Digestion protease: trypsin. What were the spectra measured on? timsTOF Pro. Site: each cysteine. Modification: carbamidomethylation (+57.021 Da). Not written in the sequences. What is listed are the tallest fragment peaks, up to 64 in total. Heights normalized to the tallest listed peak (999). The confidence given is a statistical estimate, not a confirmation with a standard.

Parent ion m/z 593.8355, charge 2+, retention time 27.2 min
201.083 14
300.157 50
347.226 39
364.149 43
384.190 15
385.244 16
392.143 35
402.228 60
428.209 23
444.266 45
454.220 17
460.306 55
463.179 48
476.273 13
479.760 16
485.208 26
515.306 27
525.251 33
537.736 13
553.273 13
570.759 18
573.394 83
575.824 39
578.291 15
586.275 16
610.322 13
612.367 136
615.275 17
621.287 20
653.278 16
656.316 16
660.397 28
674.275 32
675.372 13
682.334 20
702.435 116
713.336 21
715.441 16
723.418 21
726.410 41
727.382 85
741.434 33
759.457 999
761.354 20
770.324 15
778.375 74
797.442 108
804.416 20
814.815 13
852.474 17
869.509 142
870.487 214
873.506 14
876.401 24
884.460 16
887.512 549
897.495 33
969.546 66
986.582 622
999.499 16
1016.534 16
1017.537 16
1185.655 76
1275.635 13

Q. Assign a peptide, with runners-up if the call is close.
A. AEVQGEILSLK
Confidence: 99%
Close rivals: -

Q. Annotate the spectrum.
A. {"201.08": "b2", "300.16": "b3", "347.23": "y3", "428.21": "b4", "444.27": "y8++", "460.31": "y4", "573.39": "y5", "702.44": "y6", "759.46": "y7", "869.51": "y8-H2O", "870.49": "y8-NH3", "887.51": "y8", "969.55": "y9-NH3", "986.58": "y9"}

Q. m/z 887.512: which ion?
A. Peak m/z 887.512 -> y8: the last 8 residues (QGEILSLK), charge 1+.

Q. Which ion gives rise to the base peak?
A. The ion at m/z 759.457 is y7, corresponding to the last 7 residues (GEILSLK), charge 1+.

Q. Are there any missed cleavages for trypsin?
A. Missed sites: 0.

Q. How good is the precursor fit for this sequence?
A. Using the theoretical m/z of 593.8375, one obtains an error of -3.4 ppm.